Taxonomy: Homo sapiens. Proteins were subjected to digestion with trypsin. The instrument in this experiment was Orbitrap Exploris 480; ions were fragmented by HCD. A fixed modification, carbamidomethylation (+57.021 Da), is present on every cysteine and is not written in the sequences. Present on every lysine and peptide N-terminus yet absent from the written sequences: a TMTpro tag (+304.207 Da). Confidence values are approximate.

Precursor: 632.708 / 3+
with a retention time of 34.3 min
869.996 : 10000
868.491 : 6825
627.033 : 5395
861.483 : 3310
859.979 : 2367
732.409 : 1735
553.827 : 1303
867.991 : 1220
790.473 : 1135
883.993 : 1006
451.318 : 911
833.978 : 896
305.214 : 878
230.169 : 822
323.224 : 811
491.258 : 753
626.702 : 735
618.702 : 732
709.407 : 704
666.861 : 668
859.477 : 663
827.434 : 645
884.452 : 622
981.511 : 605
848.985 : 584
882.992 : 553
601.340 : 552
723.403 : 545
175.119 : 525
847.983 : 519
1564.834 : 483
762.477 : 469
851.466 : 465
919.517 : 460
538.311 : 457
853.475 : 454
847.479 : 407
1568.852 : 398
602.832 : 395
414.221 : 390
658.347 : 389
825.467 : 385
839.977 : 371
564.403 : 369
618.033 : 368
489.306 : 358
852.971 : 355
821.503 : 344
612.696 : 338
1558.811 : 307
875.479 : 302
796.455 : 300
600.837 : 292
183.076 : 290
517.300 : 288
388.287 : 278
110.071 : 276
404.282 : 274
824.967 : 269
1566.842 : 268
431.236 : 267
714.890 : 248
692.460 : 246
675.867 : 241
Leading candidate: VRTEEREQIK
Probability correct: 99%
Competing matches: none in contention
Mods: only the fixed ones
Theoretical neutral mass: 1895.1086 Da
Intensity explained: 26%
Measured neutral mass: 1895.102 Da
Order taken from the database: R2-E4
Peak assignments:
869.996 : 10000 ?
868.491 : 6825 ?
627.033 : 5395 p-NH3+++
861.483 : 3310 ?
859.979 : 2367 ?
732.409 : 1735 ?
553.827 : 1303 y6++
867.991 : 1220 ?
790.473 : 1135 b4
883.993 : 1006 ?
451.318 : 911 y1
833.978 : 896 ?
305.214 : 878 tag ion
230.169 : 822 ?
323.224 : 811 ?
491.258 : 753 ?
626.702 : 735 p-H2O+++
618.702 : 732 ?
709.407 : 704 ?
666.861 : 668 b8++
859.477 : 663 ?
827.434 : 645 ?
884.452 : 622 ?
981.511 : 605 ?
848.985 : 584 ?
882.992 : 553 ?
601.340 : 552 ?
723.403 : 545 b9++
175.119 : 525 ?
847.983 : 519 ?
1564.834 : 483 ?
762.477 : 469 a4
851.466 : 465 ?
919.517 : 460 b5
538.311 : 457 b6++
853.475 : 454 ?
847.479 : 407 ?
1568.852 : 398 ?
602.832 : 395 b7++
414.221 : 390 ?
658.347 : 389 b8-NH3++
825.467 : 385 ?
839.977 : 371 ?
564.403 : 369 y2
618.033 : 368 ?
489.306 : 358 y5++
852.971 : 355 ?
821.503 : 344 y4
612.696 : 338 ?
1558.811 : 307 ?
875.479 : 302 ?
796.455 : 300 ?
600.837 : 292 ?
183.076 : 290 ?
517.300 : 288 ?
388.287 : 278 ?
110.071 : 276 ?
404.282 : 274 b1
824.967 : 269 ?
1566.842 : 268 ?
431.236 : 267 ?
714.890 : 248 b9-NH3++
692.460 : 246 y3
675.867 : 241 ?